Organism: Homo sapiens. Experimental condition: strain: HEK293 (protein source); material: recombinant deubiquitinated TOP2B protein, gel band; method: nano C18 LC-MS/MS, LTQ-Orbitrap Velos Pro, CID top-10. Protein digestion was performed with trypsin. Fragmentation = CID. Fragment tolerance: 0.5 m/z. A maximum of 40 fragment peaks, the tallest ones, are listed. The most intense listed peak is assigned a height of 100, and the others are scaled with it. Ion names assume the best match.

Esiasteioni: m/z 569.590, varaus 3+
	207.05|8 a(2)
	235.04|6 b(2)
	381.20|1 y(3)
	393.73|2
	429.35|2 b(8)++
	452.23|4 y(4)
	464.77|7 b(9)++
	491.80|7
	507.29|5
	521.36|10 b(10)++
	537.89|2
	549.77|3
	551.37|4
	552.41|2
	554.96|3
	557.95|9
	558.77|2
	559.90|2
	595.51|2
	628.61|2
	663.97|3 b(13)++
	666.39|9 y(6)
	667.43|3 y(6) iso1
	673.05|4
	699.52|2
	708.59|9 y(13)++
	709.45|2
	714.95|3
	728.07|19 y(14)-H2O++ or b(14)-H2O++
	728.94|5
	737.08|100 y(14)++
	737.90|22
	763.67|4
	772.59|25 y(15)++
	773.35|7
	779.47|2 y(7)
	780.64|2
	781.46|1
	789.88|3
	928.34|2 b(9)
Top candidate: YAGPEDDAAITLAFSK with a calcium ion in place of two protons (+37.947 Da); the site is not settled
Assignment confidence: strong
Also possible: n/a
Taxon: Homo sapiens | Observed mass: 1705.748 Da